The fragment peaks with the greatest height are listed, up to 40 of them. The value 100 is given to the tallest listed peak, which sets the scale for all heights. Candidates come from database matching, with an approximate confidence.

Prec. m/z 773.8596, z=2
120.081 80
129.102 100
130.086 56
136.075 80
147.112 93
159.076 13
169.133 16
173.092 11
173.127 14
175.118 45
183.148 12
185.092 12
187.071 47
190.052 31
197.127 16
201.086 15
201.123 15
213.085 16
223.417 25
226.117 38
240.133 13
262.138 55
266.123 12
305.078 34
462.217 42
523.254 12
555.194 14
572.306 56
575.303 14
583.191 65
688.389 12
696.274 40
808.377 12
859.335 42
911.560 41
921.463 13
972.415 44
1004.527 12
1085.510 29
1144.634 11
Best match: C(pyrocam)SASGHLYILAEDK
How sure: 0.65
Labelled peaks: 129.102 [y1-H2O+]; 147.112 [y1+]; 136.075 [imm. Y]; 583.191 [b6+]; 130.086 [y1-NH3+]; 262.138 [y2+]; 972.415 [b9+]; 859.335 [b8+]; 462.217 [y4+]; 696.274 [b7+]; 1085.510 [b10+]; 201.086 [AE internal]; 555.194 [a6+]; 575.303 [y5+]; 159.076 [SA internal]; 688.389 [y6+]; 173.092 [AE-CO internal]

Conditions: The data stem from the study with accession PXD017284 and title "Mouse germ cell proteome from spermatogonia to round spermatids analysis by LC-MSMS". The sample was taken from Mus musculus. Digestion was done with trypsin. Spectra were recorded on Q Exactive HF using HCD fragmentation.